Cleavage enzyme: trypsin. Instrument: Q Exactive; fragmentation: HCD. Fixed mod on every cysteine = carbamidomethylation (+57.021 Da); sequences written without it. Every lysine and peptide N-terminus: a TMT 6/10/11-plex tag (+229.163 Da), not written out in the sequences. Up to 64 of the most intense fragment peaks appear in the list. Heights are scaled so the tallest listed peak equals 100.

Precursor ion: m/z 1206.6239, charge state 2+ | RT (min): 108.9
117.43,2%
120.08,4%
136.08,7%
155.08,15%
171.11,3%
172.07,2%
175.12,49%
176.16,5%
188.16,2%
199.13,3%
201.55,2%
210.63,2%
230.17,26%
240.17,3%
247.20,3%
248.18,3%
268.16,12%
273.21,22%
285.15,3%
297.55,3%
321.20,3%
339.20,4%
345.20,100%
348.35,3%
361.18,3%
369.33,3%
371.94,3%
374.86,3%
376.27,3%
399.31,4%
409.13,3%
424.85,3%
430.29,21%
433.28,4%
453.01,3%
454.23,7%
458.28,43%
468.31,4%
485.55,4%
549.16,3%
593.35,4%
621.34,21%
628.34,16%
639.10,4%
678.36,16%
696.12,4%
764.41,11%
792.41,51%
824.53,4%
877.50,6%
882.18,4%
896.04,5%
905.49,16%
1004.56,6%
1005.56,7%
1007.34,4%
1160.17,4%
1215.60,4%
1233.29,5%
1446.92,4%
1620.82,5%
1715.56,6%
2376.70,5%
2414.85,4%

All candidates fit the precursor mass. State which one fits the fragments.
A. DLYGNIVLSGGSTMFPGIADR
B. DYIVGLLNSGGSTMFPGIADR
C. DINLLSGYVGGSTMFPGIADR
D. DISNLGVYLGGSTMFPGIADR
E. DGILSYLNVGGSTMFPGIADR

A fits best. b and y ion matches: 10 for A, 5 for B, 5 for C, 6 for D and 4 for E.

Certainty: confident, 99%
Fragment ions:
175.12: y1
361.18: y3
628.34: y6
345.20: b1
458.28: b2
621.34: b3
678.36: b4
792.41: b5
905.49: b6
1004.56: b7
430.29: a2
593.35: a3
764.41: a5
877.50: a6
155.08: int(PG)
171.11: int(GI)
172.07: int(GN)
268.16: int(PGI)
285.15: int(GNI)
339.20: int(PGIA)
454.23: int(PGIAD)
120.08: immonium F
136.08: immonium Y
230.17: whole tag
1005.56: b7 iso1